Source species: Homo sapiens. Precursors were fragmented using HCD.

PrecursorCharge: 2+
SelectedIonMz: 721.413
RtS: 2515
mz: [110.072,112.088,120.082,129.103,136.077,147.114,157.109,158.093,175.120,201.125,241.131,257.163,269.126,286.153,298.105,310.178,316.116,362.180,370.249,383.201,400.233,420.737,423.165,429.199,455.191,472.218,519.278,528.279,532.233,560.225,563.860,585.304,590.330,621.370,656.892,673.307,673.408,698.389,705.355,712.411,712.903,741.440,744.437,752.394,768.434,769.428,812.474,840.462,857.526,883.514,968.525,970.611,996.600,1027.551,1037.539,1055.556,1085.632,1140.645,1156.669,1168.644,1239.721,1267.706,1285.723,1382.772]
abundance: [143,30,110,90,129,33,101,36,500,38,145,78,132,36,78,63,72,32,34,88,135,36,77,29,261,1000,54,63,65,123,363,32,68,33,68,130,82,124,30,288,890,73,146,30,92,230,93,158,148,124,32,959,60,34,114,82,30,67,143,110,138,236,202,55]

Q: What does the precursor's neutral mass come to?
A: The m/z less the proton mass (1.00728), all multiplied by 2, is 1440.811 Da.

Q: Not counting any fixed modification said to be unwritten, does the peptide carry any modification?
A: No modifications to list.

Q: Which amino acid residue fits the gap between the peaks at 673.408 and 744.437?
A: The gap comes to 71.029. The residue that fits is alanine (A), residue mass 71.037.

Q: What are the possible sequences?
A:
1) READLLAAQSLVR (confidence 99%)

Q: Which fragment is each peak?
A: R-NH3 immonium 112.088; y1-H2O 157.109; y1-NH3 158.093; y1 175.120; int. SL 201.125; y2-NH3 257.163; b2-NH3 269.126; b2 286.153; int. EAD-H2O 298.105; int. EAD 316.116; y3-NH3 370.249; b8(2+) 420.737; int. EADL 429.199; b4-NH3 455.191; b4 472.218; b10-H2O(2+) 519.278; b10(2+) 528.279; b5 585.304; y6 673.408; b6 698.389; precursor-H2O(2+) 712.411; precursor-NH3(2+) 712.903; y7 744.437; b7-NH3 752.394; b7 769.428; b8 840.462; y8 857.526; b9 968.525; y9 970.611; b10-H2O 1037.539; b10 1055.556; y10 1085.632; a11 1140.645; y11 1156.669; b11 1168.644; a12 1239.721; b12 1267.706; y12 1285.723

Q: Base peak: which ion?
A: m/z: 472.218 | Ion: b4 | Description: the first 4 residues (READ), charge 1+

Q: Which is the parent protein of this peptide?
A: Huntingtin-interacting protein 1-related protein (HIP1R, O75146), residues 566 to 578.

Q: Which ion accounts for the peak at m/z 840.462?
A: Ion: b8. m/z: 840.462. Corresponds to the first 8 residues (READLLAA), charge 1+.